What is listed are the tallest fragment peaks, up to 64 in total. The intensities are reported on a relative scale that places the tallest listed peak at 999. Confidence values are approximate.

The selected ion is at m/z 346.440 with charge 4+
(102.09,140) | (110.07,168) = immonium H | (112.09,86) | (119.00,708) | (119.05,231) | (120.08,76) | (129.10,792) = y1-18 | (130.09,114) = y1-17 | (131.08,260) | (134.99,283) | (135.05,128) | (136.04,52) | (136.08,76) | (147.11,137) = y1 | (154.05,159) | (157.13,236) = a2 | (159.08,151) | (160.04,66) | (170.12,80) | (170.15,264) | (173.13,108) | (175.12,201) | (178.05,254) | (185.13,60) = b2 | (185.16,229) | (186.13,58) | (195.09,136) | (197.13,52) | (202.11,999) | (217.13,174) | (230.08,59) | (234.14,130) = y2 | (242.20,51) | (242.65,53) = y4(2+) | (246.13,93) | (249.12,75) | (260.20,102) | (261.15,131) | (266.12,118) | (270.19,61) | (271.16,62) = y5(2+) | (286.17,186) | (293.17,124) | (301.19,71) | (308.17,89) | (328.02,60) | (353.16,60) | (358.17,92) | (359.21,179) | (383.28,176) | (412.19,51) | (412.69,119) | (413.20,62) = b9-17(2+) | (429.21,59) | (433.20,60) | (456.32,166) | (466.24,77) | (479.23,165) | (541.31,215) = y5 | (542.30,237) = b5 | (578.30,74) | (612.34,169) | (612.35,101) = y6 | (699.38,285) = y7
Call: ALKNDAASAGHISK 0.99
Mods: none; Intensity explained: 26%; Bond coverage: 8 of 13; From protein: Cysteine--tRNA ligase (YNL247W, P53852); Protein positions: 489-502; Taxon: Saccharomyces cerevisiae; Neutral mass: 1381.731 Da; Stretches of unproven order: A1-L2, K3-D5, H11-I12

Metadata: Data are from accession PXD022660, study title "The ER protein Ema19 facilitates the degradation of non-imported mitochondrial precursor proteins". The study covers Chlamydomonas reinhardtii and Saccharomyces cerevisiae. Yeast grown in full glucose medium, glass-bead lysis, GFP-Trap pull-down, on-bead trypsin digest, C18 stage tips; 30 cm C18 column, 90 min gradient, Q Exactive HF, data-dependent top15 HCD. Sample conditions: material: cell lysate; medium: full medium with 2% glucose; extract: GFP-Trap co-immunoprecipitation, on-bead tryptic digest. Proteolysis was carried out with trypsin. Spectrometer: Q Exactive HF. Multiply charged fragments may be listed at their singly charged m/z, since the data were charge-deconvoluted.